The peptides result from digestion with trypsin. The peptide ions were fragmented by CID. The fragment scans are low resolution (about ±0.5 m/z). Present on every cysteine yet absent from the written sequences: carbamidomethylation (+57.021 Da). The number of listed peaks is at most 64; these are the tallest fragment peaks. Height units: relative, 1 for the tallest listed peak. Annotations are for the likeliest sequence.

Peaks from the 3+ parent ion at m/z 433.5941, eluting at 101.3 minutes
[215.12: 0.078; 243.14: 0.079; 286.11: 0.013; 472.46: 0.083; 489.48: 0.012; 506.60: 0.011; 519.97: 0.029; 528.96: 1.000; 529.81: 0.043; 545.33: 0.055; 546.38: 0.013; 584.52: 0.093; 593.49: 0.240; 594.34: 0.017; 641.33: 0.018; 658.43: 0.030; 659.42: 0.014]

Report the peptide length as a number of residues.
Length: 10 residues.

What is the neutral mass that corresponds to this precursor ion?
It comes to 1297.760 Da, via (m/z − 1.00728) × 3.

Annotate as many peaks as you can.
a2: 215.12
b2: 243.14
y7++: 472.46
y8-H2O++: 519.97
y8++: 528.96
y4: 545.33
y4 M+1: 546.38
y9-H2O++: 584.52
y9++: 593.49
b5: 641.33
y5: 658.43
y5 M+1: 659.42

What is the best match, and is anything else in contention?
#1 IELERLLKER (probable)

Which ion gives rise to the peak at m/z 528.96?
mz=528.96; ion=y8++; description=the last 8 residues (LERLLKER), charge 2+

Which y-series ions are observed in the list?
y4, y5, y7, y8 and y9.